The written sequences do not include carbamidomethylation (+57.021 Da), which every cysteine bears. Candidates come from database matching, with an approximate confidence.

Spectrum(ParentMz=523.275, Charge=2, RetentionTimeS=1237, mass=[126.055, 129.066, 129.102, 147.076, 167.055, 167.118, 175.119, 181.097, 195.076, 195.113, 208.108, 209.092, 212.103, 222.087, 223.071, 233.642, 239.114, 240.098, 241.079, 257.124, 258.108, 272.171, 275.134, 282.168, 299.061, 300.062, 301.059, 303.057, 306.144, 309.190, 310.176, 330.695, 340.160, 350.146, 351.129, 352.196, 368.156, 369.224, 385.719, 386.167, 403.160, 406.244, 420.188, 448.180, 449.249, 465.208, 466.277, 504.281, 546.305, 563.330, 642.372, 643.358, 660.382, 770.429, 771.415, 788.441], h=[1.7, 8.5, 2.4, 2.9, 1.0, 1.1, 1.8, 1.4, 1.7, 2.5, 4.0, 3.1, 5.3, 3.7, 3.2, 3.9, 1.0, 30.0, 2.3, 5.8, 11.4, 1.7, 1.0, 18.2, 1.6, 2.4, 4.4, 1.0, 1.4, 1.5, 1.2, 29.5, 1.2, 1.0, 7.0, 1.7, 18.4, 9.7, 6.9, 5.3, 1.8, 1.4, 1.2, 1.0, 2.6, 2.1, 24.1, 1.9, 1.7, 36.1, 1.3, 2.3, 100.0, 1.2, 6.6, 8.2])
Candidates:
1. Q(deam)QQPPPPPR (moderate, 70%)
2. QQ(deam)QPPPPPR (very low, 25%)
Organism: Homo sapiens | Neutral mass: 1044.535 Da
Peak labels, taking the likeliest candidate:
- 175.12: y1 +R
- 272.17: y2 +P
- 369.22: y3 +P
- 466.28: y4 +P
- 233.64: y4++
- 563.33: y5 +P
- 282.17: y5++
- 660.38: y6 +P
- 330.70: y6++
- 788.44: y7 +Q
- 258.11: b2 +Q(deam)Q
- 386.17: b3 +Q
- 352.20: y3-NH3
- 449.25: y4-NH3
- 546.31: y5-NH3
- 643.36: y6-NH3
- 771.42: y7-NH3
- 240.10: b2-H2O
- 241.08: b2-NH3
- 368.16: b3-H2O
- 465.21: b4-H2O
- 167.12: int(PP-CO)
- 195.11: int(PP)
- 257.12: int(QQ)

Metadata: This one is from Homo sapiens. The technique used to fragment the peptides was HCD.